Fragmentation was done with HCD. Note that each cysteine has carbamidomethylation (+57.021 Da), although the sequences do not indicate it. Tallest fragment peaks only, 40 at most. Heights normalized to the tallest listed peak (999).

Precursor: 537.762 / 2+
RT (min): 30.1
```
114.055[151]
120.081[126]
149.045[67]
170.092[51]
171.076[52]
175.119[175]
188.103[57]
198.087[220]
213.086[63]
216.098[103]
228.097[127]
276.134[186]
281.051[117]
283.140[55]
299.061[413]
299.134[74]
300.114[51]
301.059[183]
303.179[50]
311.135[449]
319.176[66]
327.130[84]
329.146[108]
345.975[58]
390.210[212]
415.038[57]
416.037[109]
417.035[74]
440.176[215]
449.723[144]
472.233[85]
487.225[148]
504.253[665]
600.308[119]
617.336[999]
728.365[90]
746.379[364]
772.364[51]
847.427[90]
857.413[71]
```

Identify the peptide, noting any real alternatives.
#1 (ac)-ANTEINSQR | 99%

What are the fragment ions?
114.055: b1
175.119: y1
188.103: int(NT-CO)
198.087: int(NT-H2O)
216.098: int(NT)
228.097: b2
303.179: y2
311.135: b3-H2O
329.146: b3
390.210: y3
440.176: b4-H2O
472.233: y8-H2O^2
487.225: y4-NH3
504.253: y4
600.308: y5-NH3
617.336: y5
728.365: y6-H2O
746.379: y6
847.427: y7

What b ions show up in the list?
b1, b2 and b3.